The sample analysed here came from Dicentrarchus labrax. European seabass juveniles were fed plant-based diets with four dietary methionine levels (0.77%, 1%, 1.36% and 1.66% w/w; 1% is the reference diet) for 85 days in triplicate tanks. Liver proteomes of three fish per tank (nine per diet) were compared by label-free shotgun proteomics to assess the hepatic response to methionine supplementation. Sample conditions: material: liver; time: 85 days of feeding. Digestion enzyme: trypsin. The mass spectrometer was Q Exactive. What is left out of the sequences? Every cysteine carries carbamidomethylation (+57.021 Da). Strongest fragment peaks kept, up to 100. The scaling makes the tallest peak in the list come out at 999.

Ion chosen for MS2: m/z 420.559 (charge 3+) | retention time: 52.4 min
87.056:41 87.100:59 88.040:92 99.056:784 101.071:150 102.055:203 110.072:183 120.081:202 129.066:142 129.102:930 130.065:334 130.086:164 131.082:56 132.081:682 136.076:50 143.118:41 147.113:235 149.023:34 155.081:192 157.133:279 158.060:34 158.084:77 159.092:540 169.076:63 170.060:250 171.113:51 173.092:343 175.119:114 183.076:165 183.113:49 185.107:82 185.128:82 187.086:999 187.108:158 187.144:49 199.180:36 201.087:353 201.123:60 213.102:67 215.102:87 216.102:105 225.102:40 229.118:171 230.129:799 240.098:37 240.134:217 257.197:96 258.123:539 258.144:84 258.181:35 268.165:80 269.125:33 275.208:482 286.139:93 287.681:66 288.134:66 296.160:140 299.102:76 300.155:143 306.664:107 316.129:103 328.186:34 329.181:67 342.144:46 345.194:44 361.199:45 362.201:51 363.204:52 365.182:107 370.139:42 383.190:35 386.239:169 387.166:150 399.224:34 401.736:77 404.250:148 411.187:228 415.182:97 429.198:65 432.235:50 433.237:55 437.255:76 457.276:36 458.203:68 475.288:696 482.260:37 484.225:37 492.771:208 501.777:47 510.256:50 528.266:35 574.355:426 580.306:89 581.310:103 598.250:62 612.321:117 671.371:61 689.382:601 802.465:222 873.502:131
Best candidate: AWEALDVAEKK - 99%
Explained intensity: 47%
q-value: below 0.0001
Source protein: Glycogen debranching enzyme (agla, A0A8C4DB78)
Residues: 1403-1413
Species: Dicentrarchus labrax
Precursor neutral mass: 1258.655 Da
Order not shown by the fragments: A1-W2
Fragment matches:
147.113,y1
275.208,y2
404.250,y3
475.288,y4
574.355,y5
287.681,y5²⁺
689.382,y6
345.194,y6²⁺
802.465,y7
401.736,y7²⁺
873.502,y8
437.255,y8²⁺
501.777,y9²⁺
258.123,b2
387.166,b3
458.203,b4
129.102,y1-H2O
130.086,y1-NH3
257.197,y2-H2O
258.181,y2-NH3
386.239,y3-H2O
457.276,y4-H2O
671.371,y6-H2O
492.771,y9-H2O²⁺
230.129,a2
286.139,int. DVA
300.155,int. ALD
328.186,int. LDV
329.181,int. AEK
399.224,int. ALDV
415.182,int. DVAE
429.198,int. EALD
88.040,imm(D)
102.055,imm(E)
159.092,imm(W)